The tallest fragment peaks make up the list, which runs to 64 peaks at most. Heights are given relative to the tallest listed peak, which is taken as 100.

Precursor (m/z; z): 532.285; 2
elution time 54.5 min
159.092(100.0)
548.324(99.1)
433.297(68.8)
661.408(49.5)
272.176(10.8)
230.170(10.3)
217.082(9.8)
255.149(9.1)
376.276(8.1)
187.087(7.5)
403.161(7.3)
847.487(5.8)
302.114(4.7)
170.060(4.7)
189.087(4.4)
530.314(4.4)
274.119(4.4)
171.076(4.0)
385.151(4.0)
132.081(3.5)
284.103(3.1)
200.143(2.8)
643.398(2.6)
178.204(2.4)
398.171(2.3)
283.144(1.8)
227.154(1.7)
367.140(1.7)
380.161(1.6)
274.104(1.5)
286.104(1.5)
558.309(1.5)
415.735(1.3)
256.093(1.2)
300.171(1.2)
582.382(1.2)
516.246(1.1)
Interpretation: (ac)-M(ox)VNIDGK(tmt) 80%; something unlisted 20%
Measured neutral mass: 1062.555 Da
Annotated peaks: y1 (376.276); y2 (433.297); y3 (548.324); y4 (661.408); b3 (403.161); b4 (516.246); y3-H2O (530.314); y4-H2O (643.398); b3-H2O (385.151); cleaved tag (230.170)

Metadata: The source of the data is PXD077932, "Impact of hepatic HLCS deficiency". Sample organism: Mus musculus. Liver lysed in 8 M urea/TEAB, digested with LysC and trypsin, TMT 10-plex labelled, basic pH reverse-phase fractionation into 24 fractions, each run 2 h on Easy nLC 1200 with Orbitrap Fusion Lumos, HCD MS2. Recorded for this sample: run type: fraction series; material: liver; genotype: Hlcs floxed; time: 24 h fasted; tmt mix: eGFP-injected control and iCre-injected Hlcs liver knockout; fraction: 21. Digestion protease: trypsin. How were the spectra acquired? On Orbitrap Fusion Lumos, using HCD.